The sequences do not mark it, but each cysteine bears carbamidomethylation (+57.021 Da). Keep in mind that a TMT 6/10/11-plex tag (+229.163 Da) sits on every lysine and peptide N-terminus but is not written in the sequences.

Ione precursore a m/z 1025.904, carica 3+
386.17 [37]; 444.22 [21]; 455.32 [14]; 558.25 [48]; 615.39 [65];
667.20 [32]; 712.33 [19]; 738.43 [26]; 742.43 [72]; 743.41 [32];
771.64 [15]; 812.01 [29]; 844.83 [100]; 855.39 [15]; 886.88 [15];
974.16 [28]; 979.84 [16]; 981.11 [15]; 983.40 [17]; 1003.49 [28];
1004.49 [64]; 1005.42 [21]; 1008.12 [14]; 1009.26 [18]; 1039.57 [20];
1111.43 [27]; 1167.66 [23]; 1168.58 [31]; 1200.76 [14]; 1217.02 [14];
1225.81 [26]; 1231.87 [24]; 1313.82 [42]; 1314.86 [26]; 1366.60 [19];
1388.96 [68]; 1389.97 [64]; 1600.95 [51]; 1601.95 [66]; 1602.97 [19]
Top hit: DVNGPPPDPKPDYGEAIIPPLLFR (almost certain, 99%)
Modifications: only the fixed ones
Explained intensity: 66%
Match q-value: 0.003
Protein match: FMP27/BLTP2/Hobbit GFWDK motif-containing RBG unit domain-containing protein (PAPYR_8080, A0ABQ8UFG2)
Position in protein: 1181-1204
Organism: Paratrimastix pyriformis
Neutral mass: 3074.690 Da
Assigned peaks: 742.43 y6+, 855.39 y7+, 1039.57 y9+, 1168.58 y10+, 1225.81 y11+, 1388.96 y12+, 1600.95 y14+, 979.84 y15++, 1366.60 y23++, 444.22 b2+, 558.25 b3+, 615.39 b4+, 712.33 b5+, 738.43 b10++, 844.83 b12++, 1111.43 b17++, 1167.66 b18++, 1003.49 b8-H2O+, 1004.49 b8-NH3+, 743.41 y6+ 13C, 1005.42 b8-NH3+ 13C, 1389.97 y12+ 13C

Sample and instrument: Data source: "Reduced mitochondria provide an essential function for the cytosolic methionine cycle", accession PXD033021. Taxonomy: Paratrimastix pyriformis. Sample details: material: cells; tmt channels: differential centrifugation subcellular fractions (LOPIT). Digestion was done with trypsin. The instrument was Orbitrap Fusion, and the fragmentation method was CID. Expect fragment mass errors of up to 0.5 m/z.